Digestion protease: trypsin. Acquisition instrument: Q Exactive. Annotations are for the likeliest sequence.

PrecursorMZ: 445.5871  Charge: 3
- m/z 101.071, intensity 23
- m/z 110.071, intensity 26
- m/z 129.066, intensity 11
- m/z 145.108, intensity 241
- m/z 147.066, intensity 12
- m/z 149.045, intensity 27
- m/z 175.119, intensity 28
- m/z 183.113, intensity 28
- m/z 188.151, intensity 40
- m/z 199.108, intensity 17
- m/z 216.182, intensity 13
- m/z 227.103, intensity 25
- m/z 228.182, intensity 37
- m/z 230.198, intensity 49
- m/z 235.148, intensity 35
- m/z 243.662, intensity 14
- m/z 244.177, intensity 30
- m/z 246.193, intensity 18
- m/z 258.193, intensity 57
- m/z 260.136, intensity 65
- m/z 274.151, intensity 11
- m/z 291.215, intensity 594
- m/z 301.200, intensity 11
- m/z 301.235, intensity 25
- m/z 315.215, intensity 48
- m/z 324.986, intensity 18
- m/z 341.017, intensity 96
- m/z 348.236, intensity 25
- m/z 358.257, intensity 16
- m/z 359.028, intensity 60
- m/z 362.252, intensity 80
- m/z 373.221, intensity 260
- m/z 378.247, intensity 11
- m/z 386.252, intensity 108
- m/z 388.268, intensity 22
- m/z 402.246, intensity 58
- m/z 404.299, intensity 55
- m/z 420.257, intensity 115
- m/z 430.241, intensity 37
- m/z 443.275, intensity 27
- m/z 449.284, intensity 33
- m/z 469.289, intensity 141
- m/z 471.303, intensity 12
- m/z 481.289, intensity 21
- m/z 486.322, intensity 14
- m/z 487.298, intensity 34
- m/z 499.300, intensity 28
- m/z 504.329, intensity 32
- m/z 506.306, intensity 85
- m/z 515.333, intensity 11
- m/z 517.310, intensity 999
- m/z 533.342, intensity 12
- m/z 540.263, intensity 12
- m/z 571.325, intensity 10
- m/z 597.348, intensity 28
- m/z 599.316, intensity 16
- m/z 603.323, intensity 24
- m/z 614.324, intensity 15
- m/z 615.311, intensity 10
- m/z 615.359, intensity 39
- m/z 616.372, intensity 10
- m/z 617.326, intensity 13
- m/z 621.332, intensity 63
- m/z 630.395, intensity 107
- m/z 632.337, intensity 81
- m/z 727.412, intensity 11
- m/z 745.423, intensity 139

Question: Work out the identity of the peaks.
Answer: {"101.071": "imm(Q)", "145.108": "cleaved tag", "216.182": "a1", "244.177": "b1", "291.215": "y1", "315.215": "b2", "358.257": "a3", "362.252": "y2", "386.252": "b3", "449.284": "y3", "469.289": "b4-18", "487.298": "b4", "506.306": "y4", "597.348": "b5-18", "603.323": "y5-18", "615.359": "b5", "621.332": "y5"}

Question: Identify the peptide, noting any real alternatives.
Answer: (itraq4)-VAATQVDGSAK(itraq4)
Confidence: very strong, 99%

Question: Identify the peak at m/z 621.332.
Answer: That peak, m/z 621.332, is y5: the last 5 residues (DGSAK), charge 1+.